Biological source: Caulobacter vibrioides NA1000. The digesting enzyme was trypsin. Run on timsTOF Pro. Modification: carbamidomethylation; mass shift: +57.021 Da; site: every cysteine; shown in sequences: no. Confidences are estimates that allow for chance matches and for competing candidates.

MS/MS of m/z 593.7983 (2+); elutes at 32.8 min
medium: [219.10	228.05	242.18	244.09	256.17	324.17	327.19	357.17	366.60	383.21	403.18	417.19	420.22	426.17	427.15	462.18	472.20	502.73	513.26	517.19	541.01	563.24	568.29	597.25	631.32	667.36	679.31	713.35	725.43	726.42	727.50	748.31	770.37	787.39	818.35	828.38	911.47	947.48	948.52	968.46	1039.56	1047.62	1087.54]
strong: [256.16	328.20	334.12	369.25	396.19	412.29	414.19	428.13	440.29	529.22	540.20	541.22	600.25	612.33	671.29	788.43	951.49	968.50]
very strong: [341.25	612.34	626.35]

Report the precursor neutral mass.
From (m/z − 1.00728) × 2 we get 1185.582 Da.

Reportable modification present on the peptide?
Modifications to report: none.

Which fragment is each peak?
219.10 is y2 | 462.18 is y4 | 818.35 is y8 | 1087.54 is y11 | 256.17 is b3 | 369.25 is b4 | 440.29 is b5 | 612.34 is b7 | 725.43 is b8 | 968.50 is b10 | 1039.56 is b11 | 951.49 is b10-17 | 341.25 is a4

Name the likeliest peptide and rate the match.
VGVIAGDLQDAE
Certainty: near certain

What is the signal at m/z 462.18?
The ion observed at m/z 462.18 is y4. It represents the last 4 residues (QDAE), charge 1+.

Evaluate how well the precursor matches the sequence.
By calculation the m/z is 593.8011, which means an error of -4.8 ppm.

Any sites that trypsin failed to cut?
Zero.

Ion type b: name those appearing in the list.
b3, b4, b5, b7, b8, b10 and b11.